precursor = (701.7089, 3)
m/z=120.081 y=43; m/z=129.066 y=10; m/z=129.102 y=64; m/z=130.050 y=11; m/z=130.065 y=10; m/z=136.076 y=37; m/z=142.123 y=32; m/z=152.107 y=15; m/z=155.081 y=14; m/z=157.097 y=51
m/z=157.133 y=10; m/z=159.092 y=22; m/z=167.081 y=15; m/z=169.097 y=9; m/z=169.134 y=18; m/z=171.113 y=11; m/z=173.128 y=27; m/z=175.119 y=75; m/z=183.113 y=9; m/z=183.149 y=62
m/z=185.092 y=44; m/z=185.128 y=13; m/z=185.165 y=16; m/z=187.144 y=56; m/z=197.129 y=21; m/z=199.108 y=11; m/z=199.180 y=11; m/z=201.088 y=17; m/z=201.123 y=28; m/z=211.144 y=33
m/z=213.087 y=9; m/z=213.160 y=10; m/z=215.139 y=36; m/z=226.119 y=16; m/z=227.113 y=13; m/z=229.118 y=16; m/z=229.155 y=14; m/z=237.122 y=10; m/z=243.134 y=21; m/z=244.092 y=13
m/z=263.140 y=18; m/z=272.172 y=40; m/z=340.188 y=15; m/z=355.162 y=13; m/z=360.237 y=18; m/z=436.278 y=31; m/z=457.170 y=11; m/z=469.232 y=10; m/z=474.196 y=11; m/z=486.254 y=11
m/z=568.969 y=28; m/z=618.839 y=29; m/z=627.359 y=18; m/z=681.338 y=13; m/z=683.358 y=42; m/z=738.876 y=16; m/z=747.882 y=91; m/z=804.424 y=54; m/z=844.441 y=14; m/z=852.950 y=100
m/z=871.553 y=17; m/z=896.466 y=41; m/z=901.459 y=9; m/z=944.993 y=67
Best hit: LTPSPLEEYSDILREGKR (confident, 99%)
Calculated monoisotopic mass: 2102.1008 Da
Precursor mass error: +1.9 ppm
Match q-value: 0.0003
Assigned peaks: 136.076 imm Y, 157.097 int PS-28, 167.081 int PS-18, 171.113 int TP-28, 175.119 y1, 183.149 int PL-28, 185.092 int PS, 187.144 a2, 197.129 b2-18, 199.108 int TP, 201.123 int DI-28, 211.144 int PL, 215.139 b2, 229.118 int DI, 243.134 int LE, 340.188 int PLE, 360.237 y3, 436.278 y7^2, 469.232 int PLEE, 618.839 y10^2, 683.358 y11^2, 738.876 y12-18^2, 747.882 y12^2, 804.424 y13^2, 844.441 y14-17^2, 852.950 y14^2, 871.553 y7, 896.466 y15^2, 944.993 y16^2

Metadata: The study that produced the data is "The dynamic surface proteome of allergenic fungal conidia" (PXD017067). The sample: organism: Alternaria alternata; material: resting conidia. The proteins were cleaved with trypsin. Run on Q Exactive.